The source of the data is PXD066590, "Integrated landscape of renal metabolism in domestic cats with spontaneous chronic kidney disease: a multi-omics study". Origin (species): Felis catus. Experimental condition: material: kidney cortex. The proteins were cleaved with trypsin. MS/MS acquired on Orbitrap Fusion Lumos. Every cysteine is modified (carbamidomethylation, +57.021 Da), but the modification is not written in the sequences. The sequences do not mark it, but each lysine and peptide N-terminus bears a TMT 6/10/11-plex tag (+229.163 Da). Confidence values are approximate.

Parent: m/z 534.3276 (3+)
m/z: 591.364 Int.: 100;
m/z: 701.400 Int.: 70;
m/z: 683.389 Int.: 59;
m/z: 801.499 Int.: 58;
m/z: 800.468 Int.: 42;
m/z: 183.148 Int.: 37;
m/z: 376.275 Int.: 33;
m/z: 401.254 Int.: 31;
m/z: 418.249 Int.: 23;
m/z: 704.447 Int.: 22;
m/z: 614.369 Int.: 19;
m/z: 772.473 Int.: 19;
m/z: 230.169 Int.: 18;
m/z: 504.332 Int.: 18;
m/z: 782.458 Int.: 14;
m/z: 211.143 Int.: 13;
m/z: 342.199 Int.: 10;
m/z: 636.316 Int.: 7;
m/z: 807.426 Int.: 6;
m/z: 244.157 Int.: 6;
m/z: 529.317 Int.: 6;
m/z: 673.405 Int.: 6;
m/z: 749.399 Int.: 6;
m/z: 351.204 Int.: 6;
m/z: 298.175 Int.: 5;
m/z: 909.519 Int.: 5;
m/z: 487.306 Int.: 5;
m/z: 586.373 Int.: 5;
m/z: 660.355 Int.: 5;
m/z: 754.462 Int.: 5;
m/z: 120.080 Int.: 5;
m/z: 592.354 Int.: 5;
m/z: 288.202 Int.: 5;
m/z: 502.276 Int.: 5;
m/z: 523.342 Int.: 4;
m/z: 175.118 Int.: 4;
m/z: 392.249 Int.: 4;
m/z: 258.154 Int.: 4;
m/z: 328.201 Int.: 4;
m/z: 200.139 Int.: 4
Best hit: STPVSVPISQK
Estimated probability: 0.99
Competing matches: none
Modified residues: only the fixed ones | Elemental formula: C66[13C]8H127N15[15N]2O21 | Bond coverage: 8 of 10 | Neutral mass: 1599.961 Da
Fragment matches:
376.28 → y1
504.33 → y2
591.36 → y3
704.45 → y4
801.50 → y5
401.25 → y5++
418.25 → b2
614.37 → b4
701.40 → b5
800.47 → b6
244.16 → y2-NH3++
392.25 → y5-H2O++
683.39 → b5-H2O
782.46 → b6-H2O
487.31 → a3
586.37 → a4
673.41 → a5
772.47 → a6
183.15 → internal PI-CO
211.14 → internal PI
298.18 → internal TPV
230.17 → intact tag